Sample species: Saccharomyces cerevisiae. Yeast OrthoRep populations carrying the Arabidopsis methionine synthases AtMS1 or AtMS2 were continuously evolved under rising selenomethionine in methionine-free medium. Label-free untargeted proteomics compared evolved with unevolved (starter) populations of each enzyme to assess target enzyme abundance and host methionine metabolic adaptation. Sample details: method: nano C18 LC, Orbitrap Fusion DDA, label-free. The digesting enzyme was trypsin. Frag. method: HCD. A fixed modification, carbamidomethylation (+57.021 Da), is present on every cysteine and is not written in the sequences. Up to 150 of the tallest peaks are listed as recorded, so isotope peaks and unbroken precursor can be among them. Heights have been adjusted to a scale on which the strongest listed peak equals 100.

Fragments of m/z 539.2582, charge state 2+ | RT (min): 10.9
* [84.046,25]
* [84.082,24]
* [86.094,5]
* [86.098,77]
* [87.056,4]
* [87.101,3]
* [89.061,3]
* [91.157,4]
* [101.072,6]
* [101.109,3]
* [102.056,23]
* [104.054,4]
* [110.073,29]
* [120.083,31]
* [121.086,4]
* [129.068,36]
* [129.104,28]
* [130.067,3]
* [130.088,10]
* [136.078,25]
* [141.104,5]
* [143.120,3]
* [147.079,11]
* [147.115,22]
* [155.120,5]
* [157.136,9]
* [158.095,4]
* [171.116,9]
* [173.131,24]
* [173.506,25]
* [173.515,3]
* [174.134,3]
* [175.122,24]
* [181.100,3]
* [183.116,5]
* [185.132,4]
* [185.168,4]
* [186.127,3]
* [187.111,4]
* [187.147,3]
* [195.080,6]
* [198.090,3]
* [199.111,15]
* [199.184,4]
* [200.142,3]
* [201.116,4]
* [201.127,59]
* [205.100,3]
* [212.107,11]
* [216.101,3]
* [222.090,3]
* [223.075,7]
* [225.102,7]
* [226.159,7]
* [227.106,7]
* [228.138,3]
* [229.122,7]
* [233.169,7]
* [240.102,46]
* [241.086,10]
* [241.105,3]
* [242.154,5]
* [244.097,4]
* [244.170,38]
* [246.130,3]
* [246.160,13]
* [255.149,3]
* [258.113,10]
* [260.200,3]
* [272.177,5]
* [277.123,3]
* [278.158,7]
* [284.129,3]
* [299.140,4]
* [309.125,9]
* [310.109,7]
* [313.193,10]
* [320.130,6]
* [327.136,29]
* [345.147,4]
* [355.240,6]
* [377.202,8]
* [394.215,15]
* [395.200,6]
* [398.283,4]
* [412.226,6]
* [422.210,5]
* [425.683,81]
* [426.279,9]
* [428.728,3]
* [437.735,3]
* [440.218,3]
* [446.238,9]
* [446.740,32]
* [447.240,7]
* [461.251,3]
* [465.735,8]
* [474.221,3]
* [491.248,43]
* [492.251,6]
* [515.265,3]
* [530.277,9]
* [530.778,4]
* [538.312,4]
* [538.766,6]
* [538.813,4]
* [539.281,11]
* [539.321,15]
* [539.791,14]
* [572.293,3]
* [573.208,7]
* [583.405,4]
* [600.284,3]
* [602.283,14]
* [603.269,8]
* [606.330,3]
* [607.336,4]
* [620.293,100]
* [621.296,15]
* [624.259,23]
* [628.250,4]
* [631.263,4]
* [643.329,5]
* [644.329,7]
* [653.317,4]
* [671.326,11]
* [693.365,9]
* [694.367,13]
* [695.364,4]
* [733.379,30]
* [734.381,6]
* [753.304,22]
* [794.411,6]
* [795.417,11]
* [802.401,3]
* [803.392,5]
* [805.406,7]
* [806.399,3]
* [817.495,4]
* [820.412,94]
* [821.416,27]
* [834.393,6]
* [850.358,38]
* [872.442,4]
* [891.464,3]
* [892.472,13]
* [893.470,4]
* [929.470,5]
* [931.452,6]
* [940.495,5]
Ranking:
- EQSIENMAR	99%
Modifications: none
Explained intensity: 38%
Backbone bonds with an ion: 7 of 8
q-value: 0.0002
Source protein: Diphthine methyl ester synthase (DPH5, P32469)
Location: 170-178
Protein's organism: Saccharomyces cerevisiae
Precursor neutral mass: 1076.502 Da
Ion assignments: 175.122 [y1], 246.160 [y2], 377.202 [y3], 491.248 [y4], 246.130 [y4 2+], 620.293 [y5], 733.379 [y6], 820.412 [y7], 258.113 [b2], 345.147 [b3], 158.095 [y1-NH3], 474.221 [y4-NH3], 602.283 [y5-H2O], 603.269 [y5-NH3], 802.401 [y7-H2O], 803.392 [y7-NH3], 931.452 [y8-NH3], 465.735 [y8-H2O 2+], 240.102 [b2-H2O], 241.086 [b2-NH3], 327.136 [b3-H2O], 440.218 [b4-H2O], 102.056 [a1], 84.046 [E-H2O immonium], 86.098 [L/I immonium], 87.056 [N immonium], 101.072 [Q immonium], 104.054 [M immonium], 87.101 [L/I immonium M+1], 241.105 [b2-H2O M+1], 492.251 [y4 M+1], 621.296 [y5 M+1], 734.381 [y6 M+1], 821.416 [y7 M+1]